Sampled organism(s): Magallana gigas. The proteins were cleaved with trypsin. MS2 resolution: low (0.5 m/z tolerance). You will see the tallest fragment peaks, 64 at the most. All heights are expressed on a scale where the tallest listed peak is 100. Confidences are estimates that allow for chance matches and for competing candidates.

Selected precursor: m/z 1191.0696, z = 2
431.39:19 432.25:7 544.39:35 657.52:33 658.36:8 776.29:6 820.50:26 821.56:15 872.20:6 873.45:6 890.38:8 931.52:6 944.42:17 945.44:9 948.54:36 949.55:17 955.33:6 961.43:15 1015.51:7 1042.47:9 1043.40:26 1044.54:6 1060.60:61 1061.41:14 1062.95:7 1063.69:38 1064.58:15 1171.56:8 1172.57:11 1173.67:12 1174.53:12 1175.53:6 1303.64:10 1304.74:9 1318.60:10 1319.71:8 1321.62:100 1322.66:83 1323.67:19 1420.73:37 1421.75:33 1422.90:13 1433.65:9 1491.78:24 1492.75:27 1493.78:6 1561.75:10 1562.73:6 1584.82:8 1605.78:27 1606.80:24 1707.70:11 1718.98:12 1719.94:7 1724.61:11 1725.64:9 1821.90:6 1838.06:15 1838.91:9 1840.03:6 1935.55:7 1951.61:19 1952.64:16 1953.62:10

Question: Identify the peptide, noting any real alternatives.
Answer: GFVDEDLNAVEEDQYLLQQR, probability 0.99

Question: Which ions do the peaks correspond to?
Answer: 431.39 -> y3, 432.25 -> y3 M+1, 544.39 -> y4, 657.52 -> y5, 658.36 -> y5 M+1, 776.29 -> b7, 820.50 -> y6, 821.56 -> y6 M+1, 873.45 -> b8-NH3, 890.38 -> b8, 931.52 -> y7-NH3, 944.42 -> b9-NH3, 945.44 -> b9-NH3 M+1, 948.54 -> y7, 949.55 -> y7 M+1, 961.43 -> b9, 1042.47 -> b10-H2O, 1060.60 -> b10, 1061.41 -> b10 M+1, 1063.69 -> y8, 1064.58 -> y8 M+1, 1171.56 -> b11-H2O, 1172.57 -> b11-NH3, 1303.64 -> y10-H2O, 1304.74 -> y10-H2O M+1, 1318.60 -> b12, 1319.71 -> b12 M+1, 1321.62 -> y10, 1322.66 -> y10 M+1, 1420.73 -> y11, 1421.75 -> y11 M+1, 1433.65 -> b13, 1491.78 -> y12, 1492.75 -> y12 M+1, 1561.75 -> b14, 1562.73 -> b14 M+1, 1605.78 -> y13, 1606.80 -> y13 M+1, 1707.70 -> b15-NH3, 1718.98 -> y14, 1719.94 -> y14 M+1

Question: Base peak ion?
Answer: mz=1321.62; ion=y10; description=the last 10 residues (EEDQYLLQQR), charge 1+

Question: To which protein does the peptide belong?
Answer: N-terminal EF-hand calcium-binding protein 1 (CGI_10010064, K1R0F1), residues 184 to 203.